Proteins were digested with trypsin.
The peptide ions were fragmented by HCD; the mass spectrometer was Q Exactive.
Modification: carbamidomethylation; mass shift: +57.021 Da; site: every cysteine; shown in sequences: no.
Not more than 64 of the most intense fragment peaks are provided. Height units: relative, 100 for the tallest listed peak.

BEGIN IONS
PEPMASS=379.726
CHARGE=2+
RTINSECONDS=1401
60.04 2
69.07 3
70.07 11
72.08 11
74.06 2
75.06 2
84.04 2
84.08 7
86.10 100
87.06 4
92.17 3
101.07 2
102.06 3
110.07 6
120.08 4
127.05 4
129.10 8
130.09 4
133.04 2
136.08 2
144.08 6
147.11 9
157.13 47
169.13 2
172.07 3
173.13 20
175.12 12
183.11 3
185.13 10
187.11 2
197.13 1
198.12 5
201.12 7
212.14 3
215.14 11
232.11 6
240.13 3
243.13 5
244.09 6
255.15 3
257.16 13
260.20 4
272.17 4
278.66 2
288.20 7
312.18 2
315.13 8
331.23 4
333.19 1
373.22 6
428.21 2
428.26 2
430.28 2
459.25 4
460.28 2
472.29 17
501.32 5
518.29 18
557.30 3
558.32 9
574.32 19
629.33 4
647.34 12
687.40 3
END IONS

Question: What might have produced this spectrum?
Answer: ALNEALK [99%]

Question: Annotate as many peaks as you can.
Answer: immonium L/I (86.10), a2 (157.13), y5 (574.32), b2 (185.13), y1 (147.11), y1-18 (129.10), internal-NEA (315.13), immonium K-17 (84.08), internal-NE (244.09), immonium N (87.06), y1-17 (130.09), y2 (260.20), y3 (331.23), y5-17 (557.30), y6 (687.40), immonium E (102.06), immonium E-18 (84.04), y4 (460.28), b4 (428.21)

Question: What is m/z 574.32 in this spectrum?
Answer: Ion y5 is the peak at m/z 574.32: the last 5 residues (NEALK), charge 1+.